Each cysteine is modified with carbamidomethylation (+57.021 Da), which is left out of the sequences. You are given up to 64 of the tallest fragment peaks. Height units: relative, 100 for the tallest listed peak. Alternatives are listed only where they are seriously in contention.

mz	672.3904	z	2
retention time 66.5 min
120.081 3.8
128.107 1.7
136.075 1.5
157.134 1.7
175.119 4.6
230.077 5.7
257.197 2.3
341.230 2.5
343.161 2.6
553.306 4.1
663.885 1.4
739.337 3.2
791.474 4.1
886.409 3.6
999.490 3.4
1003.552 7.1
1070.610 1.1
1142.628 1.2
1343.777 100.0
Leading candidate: ALRPDSVFLAVR
Probability: 90%
PTMs: none; Elemental formula: C61H102N18O16; Error: -4.4 ppm; Matched intensity: 85%; Backbone bonds with an ion: 4 of 11; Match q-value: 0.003; Protein's organism: Drosophila melanogaster; Residues whose order the peaks leave open: A1-R3, P4-D5, S6-A10
Peak annotations: 120.081 immonium F, 157.134 a_2, 175.119 y_1, 341.230 b_3, 553.306 b_5, 663.885 parent-NH3^2+, 791.474 y_7, 1003.552 y_9, 1070.610 b_10, 1142.628 y_10-NH3, 1343.777 parent

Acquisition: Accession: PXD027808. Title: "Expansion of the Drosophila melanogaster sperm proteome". Sampled organism(s): Drosophila melanogaster. The protease here was trypsin. The mass spectrometer used for acquisition was Q Exactive.